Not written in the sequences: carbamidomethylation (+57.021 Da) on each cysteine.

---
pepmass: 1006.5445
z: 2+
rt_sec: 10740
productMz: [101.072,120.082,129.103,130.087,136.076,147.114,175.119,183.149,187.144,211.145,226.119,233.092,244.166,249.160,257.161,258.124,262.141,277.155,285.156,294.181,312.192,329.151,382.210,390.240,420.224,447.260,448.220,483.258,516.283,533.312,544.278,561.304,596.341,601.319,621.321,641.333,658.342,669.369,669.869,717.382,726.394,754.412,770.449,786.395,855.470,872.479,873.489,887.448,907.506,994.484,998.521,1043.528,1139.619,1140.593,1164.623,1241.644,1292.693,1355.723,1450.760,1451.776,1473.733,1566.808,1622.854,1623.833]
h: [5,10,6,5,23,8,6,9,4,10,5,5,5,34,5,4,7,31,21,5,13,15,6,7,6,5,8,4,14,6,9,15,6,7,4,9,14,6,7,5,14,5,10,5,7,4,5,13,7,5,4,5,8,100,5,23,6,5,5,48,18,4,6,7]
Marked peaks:
m/z 147.114: y1 +K
m/z 262.141: y2 +D
m/z 601.319: y5 +PQ(deam)I
m/z 658.342: y6 +G
m/z 786.395: y7 +Q
m/z 887.448: y8 +T
m/z 1043.528: y10 +GV
m/z 1140.593: y11 +P
m/z 1241.644: y12 +T
m/z 621.321: y12^2
m/z 1451.776: y14 +PL
m/z 726.394: y14^2
m/z 1622.854: y16 +GN
m/z 277.155: b2 +YI
m/z 390.240: b3 +L
m/z 447.260: b4 +G
m/z 561.304: b5 +N
m/z 872.479: b8 +PLT
m/z 129.103: y1-H2O
m/z 130.087: y1-NH3
m/z 717.382: y14-H2O^2
m/z 544.278: b5-NH3
m/z 641.333: b6-NH3
m/z 754.412: b7-NH3
m/z 855.470: b8-NH3
m/z 249.160: a2
m/z 533.312: a5
m/z 183.149: internal PL-CO
m/z 211.145: internal PL
m/z 285.156: internal LGN
m/z 294.181: internal PLT-H2O
m/z 312.192: internal PLT
m/z 382.210: internal LGNP
m/z 483.258: internal PGVTQ
m/z 101.072: imm(Q)
m/z 136.076: imm(Y)
Proposed sequence: YILGNPLTPGVTQGPQ(deam)IDK 99%
Formula: C91H146N22O29 | Calculated mass: 2011.0626 Da | Matched intensity: 72% | Species: Homo sapiens | Order not shown by the fragments: Y1-I2, P6-L7, G10-V11, P15-I17

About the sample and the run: The sample under study is from Homo sapiens. Sample details: material: cell line; strain: TOV112D. The protein sample was treated with trypsin for digestion. Ion dissociation was performed by HCD.